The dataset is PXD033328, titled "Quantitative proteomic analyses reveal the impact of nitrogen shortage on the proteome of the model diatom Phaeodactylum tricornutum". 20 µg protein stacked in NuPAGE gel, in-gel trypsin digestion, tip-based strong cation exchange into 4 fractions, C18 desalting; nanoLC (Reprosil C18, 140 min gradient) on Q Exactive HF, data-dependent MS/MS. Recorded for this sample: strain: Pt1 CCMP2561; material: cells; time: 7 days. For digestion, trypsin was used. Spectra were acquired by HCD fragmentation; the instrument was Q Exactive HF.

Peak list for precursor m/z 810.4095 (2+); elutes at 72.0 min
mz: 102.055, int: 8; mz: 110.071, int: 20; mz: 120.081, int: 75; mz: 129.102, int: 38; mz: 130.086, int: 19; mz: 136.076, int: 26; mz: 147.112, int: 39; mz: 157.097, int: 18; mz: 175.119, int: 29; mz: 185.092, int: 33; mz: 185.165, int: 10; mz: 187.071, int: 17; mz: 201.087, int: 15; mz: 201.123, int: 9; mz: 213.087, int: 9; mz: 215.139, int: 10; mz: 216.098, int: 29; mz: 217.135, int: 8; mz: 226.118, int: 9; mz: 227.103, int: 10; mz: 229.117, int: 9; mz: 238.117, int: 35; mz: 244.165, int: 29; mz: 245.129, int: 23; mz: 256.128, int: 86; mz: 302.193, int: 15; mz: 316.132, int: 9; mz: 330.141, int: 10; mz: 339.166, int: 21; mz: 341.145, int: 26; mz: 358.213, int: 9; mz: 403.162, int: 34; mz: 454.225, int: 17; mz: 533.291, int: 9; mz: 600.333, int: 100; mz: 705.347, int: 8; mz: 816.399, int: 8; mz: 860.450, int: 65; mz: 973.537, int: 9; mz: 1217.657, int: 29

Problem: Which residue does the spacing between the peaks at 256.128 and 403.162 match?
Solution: For a gap of 147.034, the match is methionine (M) with oxidation, with residue mass 147.035.

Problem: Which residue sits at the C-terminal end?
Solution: K, lysine.

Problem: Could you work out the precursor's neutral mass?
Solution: By the relation M = (m/z − 1.00728) × 2, M is 1618.804 Da.

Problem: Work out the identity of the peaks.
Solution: imm. E (102.055) | imm. F (120.081) | y1-H2O (129.102) | y1-NH3 (130.086) | imm. Y (136.076) | y1 (147.112) | a2 (157.097) | b2 (185.092) | int(PF-CO) (217.135) | int(PE) (227.103) | b3-H2O (238.117) | int(PF) (245.129) | b3 (256.128) | int(PAM(+15.99)) (316.132) | b4-CH4SO (339.166) | int(PEN) (341.145) | int(PFL) (358.213) | b4 (403.162) | y5 (600.333) | y7 (860.450) | y8 (973.537) | y10 (1217.657)

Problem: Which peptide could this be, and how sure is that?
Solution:
1. SPAM(+15.99)PFLPYPENLK - confident

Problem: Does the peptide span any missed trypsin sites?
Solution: Zero missed sites.

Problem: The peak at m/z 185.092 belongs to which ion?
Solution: m/z 185.092, ion b2, the first 2 residues (SP), charge 1+.

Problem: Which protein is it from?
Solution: Protein fucoxanthin chlorophyll a/c protein (Lhcr12, B7FQE0), residues 35 to 48.

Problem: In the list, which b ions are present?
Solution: b2, b3 and b4.